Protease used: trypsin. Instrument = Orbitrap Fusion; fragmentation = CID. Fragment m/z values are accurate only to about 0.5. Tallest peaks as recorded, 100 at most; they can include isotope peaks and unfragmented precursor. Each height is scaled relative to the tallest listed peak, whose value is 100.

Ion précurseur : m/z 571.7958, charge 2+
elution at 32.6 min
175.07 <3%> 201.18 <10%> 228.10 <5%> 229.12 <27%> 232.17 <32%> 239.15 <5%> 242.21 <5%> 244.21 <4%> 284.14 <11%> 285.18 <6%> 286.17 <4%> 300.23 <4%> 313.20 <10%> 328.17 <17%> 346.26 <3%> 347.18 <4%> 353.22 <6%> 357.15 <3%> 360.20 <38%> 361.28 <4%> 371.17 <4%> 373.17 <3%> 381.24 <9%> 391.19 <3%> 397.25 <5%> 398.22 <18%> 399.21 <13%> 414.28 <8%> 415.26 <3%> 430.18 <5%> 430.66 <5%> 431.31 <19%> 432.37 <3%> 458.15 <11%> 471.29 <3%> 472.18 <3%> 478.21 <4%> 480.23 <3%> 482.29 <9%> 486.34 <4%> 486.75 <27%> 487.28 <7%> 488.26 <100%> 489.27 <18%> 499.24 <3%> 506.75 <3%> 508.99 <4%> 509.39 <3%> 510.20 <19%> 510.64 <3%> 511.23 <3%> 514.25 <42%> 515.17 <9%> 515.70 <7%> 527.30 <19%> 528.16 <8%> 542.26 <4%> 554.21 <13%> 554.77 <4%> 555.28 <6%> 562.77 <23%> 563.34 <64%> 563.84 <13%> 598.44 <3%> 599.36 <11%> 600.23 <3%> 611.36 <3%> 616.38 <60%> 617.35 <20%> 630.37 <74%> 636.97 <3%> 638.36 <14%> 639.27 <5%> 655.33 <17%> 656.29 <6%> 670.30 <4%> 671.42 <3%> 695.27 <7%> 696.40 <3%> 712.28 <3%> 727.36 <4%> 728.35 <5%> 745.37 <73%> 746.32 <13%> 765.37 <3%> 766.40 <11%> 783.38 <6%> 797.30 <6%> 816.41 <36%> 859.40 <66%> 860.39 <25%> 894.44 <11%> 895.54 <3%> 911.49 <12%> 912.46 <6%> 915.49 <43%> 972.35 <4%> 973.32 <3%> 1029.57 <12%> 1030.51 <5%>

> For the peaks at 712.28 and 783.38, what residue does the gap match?
The gap equals 71.10 and corresponds to alanine (A), which has a residue mass of 71.04.

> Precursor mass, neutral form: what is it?
1141.577 Da; that is (m/z − 1.00728) times 2.

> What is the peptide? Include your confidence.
{"IGINEQGAQGR": "99%"}

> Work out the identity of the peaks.
175.07	y1
232.17	y2
360.20	y3
431.31	y4
488.26	y5
616.38	y6
745.37	y7
859.40	y8
486.75	y9^2+
1029.57	y10
284.14	b3
398.22	b4
527.30	b5
655.33	b6
712.28	b7
783.38	b8
911.49	b9
414.28	y4-NH3
471.29	y5-NH3
727.36	y7-H2O
728.35	y7-NH3
381.24	b4-NH3
510.20	b5-NH3
638.36	b6-NH3
695.27	b7-NH3
765.37	b8-H2O
766.40	b8-NH3
894.44	b9-NH3
562.77	parent-H2O^2+
361.28	y3 isotope
415.26	y4-NH3 isotope
432.37	y4 isotope
489.27	y5 isotope
528.16	b5 isotope
617.35	y6 isotope
639.27	b6-NH3 isotope
656.29	b6 isotope
696.40	b7-NH3 isotope
746.32	y7 isotope
860.39	y8 isotope
895.54	b9-NH3 isotope
912.46	b9 isotope
1030.51	y10 isotope

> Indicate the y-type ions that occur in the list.
y1, y2, y3, y4, y5, y6, y7, y8, y9 and y10.

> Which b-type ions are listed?
b3, b4, b5, b6, b7, b8 and b9.

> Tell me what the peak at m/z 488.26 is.
m/z 488.26 is assigned as y5, that is, the last 5 residues (GAQGR), charge 1+.